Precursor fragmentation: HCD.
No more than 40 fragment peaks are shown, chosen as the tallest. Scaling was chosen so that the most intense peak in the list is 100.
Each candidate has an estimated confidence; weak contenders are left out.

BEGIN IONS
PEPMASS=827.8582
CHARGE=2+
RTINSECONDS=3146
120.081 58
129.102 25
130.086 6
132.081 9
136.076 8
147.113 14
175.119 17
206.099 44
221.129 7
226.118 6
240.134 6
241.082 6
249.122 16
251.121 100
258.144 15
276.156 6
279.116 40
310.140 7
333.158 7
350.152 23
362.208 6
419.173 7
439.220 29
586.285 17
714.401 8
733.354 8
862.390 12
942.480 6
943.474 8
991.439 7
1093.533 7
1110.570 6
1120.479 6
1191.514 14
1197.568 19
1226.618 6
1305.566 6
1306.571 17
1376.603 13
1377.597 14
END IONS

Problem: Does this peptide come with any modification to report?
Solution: No.

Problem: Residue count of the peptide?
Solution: Length: 13 residues.

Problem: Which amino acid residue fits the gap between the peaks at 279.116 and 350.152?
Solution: The residue mass of alanine (A) is 71.037, which matches the gap of 71.036.

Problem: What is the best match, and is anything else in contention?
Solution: MFANAEEEFFYEK 99%

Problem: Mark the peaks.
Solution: 147.113: y1, 276.156: y2, 439.220: y3, 586.285: y4, 733.354: y5, 862.390: y6, 991.439: y7, 1120.479: y8, 1191.514: y9, 1305.566: y10, 1376.603: y11, 279.116: b2, 350.152: b3, 129.102: y1-H2O, 130.086: y1-NH3, 258.144: y2-H2O, 251.121: a2, 333.158: internal-FAN, 120.081: F immonium, 136.076: Y immonium, 1377.597: y11 iso1

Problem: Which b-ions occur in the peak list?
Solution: b2 and b3.

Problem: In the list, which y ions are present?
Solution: y1, y2, y3, y4, y5, y6, y7, y8, y9, y10 and y11.

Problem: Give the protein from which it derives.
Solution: BRCA2 and CDKN1A-interacting protein (BCCIP, Q9P287), residues 247 to 259.